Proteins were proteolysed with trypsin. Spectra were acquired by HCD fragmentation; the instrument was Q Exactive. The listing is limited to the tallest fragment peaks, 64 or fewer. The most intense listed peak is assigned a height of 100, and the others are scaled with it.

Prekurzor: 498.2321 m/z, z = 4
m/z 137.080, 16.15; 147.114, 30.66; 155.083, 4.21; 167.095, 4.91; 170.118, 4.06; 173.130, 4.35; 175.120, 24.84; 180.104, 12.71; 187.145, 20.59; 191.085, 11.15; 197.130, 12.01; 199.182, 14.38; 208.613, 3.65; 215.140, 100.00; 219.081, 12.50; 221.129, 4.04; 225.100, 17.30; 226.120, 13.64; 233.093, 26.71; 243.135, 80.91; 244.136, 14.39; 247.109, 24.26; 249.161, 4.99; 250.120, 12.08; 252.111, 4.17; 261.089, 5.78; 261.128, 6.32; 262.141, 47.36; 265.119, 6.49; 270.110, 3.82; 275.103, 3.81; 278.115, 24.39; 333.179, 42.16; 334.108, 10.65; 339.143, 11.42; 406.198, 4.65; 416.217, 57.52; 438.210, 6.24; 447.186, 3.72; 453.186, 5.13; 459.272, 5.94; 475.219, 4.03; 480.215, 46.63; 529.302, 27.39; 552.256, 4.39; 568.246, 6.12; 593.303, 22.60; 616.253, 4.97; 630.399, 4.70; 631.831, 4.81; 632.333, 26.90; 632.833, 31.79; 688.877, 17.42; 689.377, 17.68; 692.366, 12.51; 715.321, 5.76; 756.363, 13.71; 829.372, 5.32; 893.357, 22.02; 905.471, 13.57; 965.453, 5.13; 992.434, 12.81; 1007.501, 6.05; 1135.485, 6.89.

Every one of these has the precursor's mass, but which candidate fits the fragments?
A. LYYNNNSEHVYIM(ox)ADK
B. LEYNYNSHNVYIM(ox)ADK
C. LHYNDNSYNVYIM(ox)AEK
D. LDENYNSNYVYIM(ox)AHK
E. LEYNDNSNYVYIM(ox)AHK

LEYNYNSHNVYIM(ox)ADK, labeled B.

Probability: 99%
Labelled peaks: 215.140 -> a2 | 243.135 -> b2 | 416.217 -> y4-64 | 262.141 -> y2 | 480.215 -> y4 | 333.179 -> y3 | 147.114 -> y1 | 529.302 -> y5-64 | 593.303 -> y5 | 756.363 -> y6 | 905.471 -> y8-64 | 692.366 -> y6-64 | 339.143 -> internal-NSH | 334.108 -> internal-M(ox)AD | 1135.485 -> b9 | 438.210 -> internal-SHNV | 568.246 -> b9(2+) | 829.372 -> b13(2+) | 453.186 -> internal-NSHN | 167.095 -> y3(2+) | 406.198 -> b3